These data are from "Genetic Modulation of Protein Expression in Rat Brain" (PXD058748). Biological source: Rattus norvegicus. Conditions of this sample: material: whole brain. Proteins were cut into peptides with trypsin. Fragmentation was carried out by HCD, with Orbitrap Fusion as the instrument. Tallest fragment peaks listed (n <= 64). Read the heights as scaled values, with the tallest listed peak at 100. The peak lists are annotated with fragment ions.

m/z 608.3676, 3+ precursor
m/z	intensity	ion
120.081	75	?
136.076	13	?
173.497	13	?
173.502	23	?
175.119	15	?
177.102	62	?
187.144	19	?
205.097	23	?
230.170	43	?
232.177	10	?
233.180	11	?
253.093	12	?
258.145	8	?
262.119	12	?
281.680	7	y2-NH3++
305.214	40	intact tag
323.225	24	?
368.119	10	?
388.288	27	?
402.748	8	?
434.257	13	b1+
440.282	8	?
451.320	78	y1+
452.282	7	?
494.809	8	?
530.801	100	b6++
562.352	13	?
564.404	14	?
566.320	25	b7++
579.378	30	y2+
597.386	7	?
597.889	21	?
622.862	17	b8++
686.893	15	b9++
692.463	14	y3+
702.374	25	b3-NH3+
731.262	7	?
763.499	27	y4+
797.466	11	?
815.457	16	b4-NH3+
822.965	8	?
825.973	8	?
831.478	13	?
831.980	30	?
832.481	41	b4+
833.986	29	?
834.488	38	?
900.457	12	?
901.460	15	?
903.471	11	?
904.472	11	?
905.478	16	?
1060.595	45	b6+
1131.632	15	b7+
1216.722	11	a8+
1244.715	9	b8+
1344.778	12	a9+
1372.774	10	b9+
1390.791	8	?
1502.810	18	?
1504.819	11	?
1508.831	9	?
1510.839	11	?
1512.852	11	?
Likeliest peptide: (tmtpro)-EREILDALQK(tmtpro) (secure)
PTMs: a TMTpro tag on the N-terminus and a TMTpro tag on K10
Chemical formula: C68[13C]14H141N17[15N]4O24
Theoretical neutral mass: 1822.0809 Da
Precursor mass error: +0.0 ppm
Matched intensity: 42%
Protein match: Spectrin repeat containing nuclear envelope protein 1 (Syne1, A0ABK0LEP2)
Taxon: Rattus norvegicus
Measured neutral mass: 1822.081 Da
Order not fixed by the main ion series: R2-I4, L5-D6